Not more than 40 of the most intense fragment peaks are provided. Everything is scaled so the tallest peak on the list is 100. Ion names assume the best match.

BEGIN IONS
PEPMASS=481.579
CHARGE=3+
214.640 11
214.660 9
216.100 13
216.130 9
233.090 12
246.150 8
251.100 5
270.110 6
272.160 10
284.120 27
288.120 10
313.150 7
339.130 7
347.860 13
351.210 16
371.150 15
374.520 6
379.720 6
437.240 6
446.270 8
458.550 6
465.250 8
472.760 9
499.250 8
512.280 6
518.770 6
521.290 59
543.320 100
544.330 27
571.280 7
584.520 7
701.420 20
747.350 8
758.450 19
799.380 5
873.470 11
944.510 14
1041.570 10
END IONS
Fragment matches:
270.11,b3-H2O
272.16,int(GTI)
288.12,b3
313.15,int(TNP)
437.24,y8 2+
446.27,y4
472.76,y9 2+
499.25,int(PADSK)
512.28,y10-H2O 2+
521.29,y10 2+
543.32,y5
758.45,y7
873.47,y8
944.51,y9
1041.57,y10
Possible peptides: {"GETNPADSKPGTIR": "very high"}
Mods: none
Elemental formula: C59H99N19O23
Theoretical neutral mass: 1441.7161 Da
Explained intensity: 53%
Bonds covered: 7 of 13
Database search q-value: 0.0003
Cleavage: one end was not made by the enzyme

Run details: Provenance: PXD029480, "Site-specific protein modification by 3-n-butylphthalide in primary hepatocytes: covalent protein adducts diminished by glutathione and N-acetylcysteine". The sample under study is from Rattus norvegicus. The protease here was trypsin. Spectra were acquired on Q Exactive HF-X.